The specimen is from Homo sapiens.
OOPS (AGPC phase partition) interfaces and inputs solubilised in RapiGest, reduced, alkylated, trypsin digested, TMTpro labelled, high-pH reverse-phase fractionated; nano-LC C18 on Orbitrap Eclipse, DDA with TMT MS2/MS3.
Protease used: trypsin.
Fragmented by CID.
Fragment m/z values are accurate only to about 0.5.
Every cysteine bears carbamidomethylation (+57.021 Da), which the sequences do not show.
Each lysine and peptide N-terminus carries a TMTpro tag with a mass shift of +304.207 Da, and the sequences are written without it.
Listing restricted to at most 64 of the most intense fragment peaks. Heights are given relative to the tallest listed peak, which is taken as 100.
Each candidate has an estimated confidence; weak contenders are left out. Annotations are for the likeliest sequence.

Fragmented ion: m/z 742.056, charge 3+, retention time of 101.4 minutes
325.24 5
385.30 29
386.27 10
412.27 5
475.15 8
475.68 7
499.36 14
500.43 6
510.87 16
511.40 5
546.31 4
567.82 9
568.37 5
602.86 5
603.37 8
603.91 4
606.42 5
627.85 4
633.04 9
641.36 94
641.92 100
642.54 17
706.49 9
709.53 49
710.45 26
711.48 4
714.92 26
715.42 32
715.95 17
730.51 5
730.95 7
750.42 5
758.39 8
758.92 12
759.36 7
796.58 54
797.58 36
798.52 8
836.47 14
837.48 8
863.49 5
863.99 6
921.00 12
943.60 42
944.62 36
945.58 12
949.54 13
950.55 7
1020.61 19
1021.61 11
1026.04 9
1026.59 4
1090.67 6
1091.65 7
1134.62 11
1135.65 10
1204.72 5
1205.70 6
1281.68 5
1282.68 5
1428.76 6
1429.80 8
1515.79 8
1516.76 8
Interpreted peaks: 385.30 y3, 499.36 y4, 709.53 y6, 796.58 y7, 943.60 y8, 1090.67 y9, 1204.72 y10, 602.86 y10^2+, 606.42 b3, 836.47 b5, 949.54 b6, 1020.61 b7, 510.87 b7^2+, 1134.62 b8, 567.82 b8^2+, 1281.68 b9, 641.36 b9^2+, 1428.76 b10, 714.92 b10^2+, 1515.79 b11, 758.39 b11^2+, 863.49 b13^2+, 386.27 y3 M+1, 500.43 y4 M+1, 710.45 y6 M+1, 797.58 y7 M+1, 837.48 b5 M+1, 950.55 b6 M+1, 1021.61 b7 M+1, 1135.65 b8 M+1, 1282.68 b9 M+1, 1516.76 b11 M+1
Best hit: ATEN[Deamidated]DIANFFSPLNPIR, probability 95%
Chemical formula: C94[13C]7H155N23[15N]2O31; Calculated monoisotopic mass: 2223.1496 Da; Matched intensity: 60%; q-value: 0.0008; Taxon: Homo sapiens; Residues whose order the peaks leave open: A1-E3, N4-D5, P12-L13, P15-R17